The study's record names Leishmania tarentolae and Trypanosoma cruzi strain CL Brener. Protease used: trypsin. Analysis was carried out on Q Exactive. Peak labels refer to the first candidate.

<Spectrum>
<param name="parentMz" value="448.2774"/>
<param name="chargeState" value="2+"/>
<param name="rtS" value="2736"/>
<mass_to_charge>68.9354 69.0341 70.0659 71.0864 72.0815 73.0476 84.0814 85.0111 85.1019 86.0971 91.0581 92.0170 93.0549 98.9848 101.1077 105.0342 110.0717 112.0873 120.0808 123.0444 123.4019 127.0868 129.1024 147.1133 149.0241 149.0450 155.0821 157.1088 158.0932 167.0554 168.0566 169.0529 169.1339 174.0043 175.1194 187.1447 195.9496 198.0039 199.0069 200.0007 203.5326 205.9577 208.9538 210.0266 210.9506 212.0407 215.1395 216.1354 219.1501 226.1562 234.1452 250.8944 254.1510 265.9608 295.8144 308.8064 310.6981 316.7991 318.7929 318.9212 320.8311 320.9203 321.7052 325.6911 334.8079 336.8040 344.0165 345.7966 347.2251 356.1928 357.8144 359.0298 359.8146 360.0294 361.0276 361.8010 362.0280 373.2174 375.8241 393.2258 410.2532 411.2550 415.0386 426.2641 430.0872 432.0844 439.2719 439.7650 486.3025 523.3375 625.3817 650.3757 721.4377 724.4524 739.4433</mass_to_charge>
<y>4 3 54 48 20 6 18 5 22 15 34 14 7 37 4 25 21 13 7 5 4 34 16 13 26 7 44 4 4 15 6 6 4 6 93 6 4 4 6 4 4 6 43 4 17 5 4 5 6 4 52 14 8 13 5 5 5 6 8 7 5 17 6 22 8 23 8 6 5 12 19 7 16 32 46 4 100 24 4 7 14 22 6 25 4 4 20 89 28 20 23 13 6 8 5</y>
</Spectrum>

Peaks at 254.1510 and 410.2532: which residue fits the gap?
That is a gap of 156.1022, so it matches arginine (R) (residue mass 156.1011).

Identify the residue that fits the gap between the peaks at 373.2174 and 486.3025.
The gap equals 113.0851 and corresponds to leucine or isoleucine (L/I), which has a residue mass of 113.0841.

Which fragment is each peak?
175.1194	y1
373.2174	y3
486.3025	y4
321.7052	y5^2
155.0821	b2
254.1510	b3
410.2532	b4
523.3375	b5
310.6981	b6^2
721.4377	b7
157.1088	y1-18
158.0932	y1-17
356.1928	y3-17
625.3817	y5-17
724.4524	y6-17
411.2550	y7-17^2
393.2258	b4-17
127.0868	a2
226.1562	a3
439.2719	precursor-18^2
439.7650	precursor-17^2
70.0659	imm. P
72.0815	imm. V
86.0971	imm. L/I
112.0873	imm. R-17

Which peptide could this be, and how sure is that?
GPVRLPTR
Chance of being right: 0.99
Competing matches: none

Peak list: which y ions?
y1, y3, y4 and y5.

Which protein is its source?
Small ribosomal subunit protein uS10 (Tc00.1047053508475.10, Q4D6H7, Trypanosoma cruzi), residues 49 to 56; it is shared, with other genes numbering 1.

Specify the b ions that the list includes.
b2, b3, b4, b5, b6 and b7.

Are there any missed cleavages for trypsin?
1 missed, following R4.